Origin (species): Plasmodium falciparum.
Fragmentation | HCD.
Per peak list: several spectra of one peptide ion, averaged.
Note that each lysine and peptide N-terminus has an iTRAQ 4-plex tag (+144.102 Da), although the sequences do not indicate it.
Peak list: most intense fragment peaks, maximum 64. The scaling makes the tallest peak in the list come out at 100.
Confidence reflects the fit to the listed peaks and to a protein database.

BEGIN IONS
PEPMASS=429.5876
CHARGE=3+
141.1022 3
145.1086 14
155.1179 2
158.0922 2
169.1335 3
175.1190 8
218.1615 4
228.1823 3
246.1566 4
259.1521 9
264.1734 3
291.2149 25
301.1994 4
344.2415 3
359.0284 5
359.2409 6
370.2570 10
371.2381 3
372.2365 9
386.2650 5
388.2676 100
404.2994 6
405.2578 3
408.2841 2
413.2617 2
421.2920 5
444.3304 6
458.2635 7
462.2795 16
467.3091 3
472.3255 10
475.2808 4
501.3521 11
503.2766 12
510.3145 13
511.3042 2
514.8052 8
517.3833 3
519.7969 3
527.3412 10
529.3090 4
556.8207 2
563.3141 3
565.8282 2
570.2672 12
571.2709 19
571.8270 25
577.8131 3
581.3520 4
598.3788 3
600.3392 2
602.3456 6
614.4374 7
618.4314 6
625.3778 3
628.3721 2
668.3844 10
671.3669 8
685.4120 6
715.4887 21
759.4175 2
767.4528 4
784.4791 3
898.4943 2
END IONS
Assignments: 175.1190 y1 +R, 527.3412 y4 +PVR, 264.1734 y4 2+, 598.3788 y5 +A, 685.4120 y6 +S, 784.4791 y7 +V, 458.2635 y8 2+ +M, 514.8052 y9 2+ +I, 259.1521 b1 +N, 372.2365 b2 +I, 503.2766 b3 +M, 602.3456 b4 +V, 556.8207 b9 2+, 158.0922 y1-NH3, 413.2617 y3-NH3, 510.3145 y4-NH3, 581.3520 y5-NH3, 668.3844 y6-NH3, 767.4528 y7-NH3, 898.4943 y8-NH3, 671.3669 b5-H2O, 344.2415 a2, 475.2808 a3, 145.1086 intact tag
Plausible peptides:
- NIMVSAPVRR | 0.99
PTMs: only the fixed ones; Calculated monoisotopic mass: 1285.7411 Da; Bonds covered: 7 of 9; Residues whose order the peaks leave open: P7-R9